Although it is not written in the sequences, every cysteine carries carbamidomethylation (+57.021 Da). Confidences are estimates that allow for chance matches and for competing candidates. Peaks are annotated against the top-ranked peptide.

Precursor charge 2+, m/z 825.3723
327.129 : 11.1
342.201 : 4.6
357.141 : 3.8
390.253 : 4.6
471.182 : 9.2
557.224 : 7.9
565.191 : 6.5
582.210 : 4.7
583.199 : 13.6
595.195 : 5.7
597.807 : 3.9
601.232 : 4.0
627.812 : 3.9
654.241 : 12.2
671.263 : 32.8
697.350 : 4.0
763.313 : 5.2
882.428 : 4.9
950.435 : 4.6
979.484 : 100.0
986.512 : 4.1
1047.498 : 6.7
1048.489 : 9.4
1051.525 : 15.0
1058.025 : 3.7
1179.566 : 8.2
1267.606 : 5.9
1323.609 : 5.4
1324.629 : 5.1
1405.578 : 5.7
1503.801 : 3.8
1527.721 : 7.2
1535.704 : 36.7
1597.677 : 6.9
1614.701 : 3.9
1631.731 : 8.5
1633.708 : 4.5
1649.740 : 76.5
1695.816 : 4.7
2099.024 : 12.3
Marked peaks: 327.129 = b3, 357.141 = PDGS internal, 471.182 = b5, 557.224 = PDGSEA internal, 582.210 = b6-H2O, 583.199 = b6-NH3, 654.241 = b7-NH3, 671.263 = b7, 882.428 = y6, 979.484 = y7, 1179.566 = y9, 1323.609 = y11, 1535.704 = y13, 1649.740 = p
Proposed peptide: NPDGSEAPWCFTLR
Posterior probability: 90%
Modified residues: only the fixed ones
Molecular formula: C72H104N20O23S
Calculated monoisotopic mass: 1648.7304 Da
Precursor error: -0.2 ppm
Share of listed intensity explained: 68%
From protein: Hepatocyte growth factor-like protein (MST1, P26927)
Species: Homo sapiens
Observed mass: 1648.730 Da

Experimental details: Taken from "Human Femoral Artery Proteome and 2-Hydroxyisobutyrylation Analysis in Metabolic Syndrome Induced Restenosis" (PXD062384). The sample was prepared from Homo sapiens. Peptides were generated by digestion with trypsin. Instrument used: timsTOF Pro. Multiply charged fragments may be listed at their singly charged m/z, since the data were charge-deconvoluted.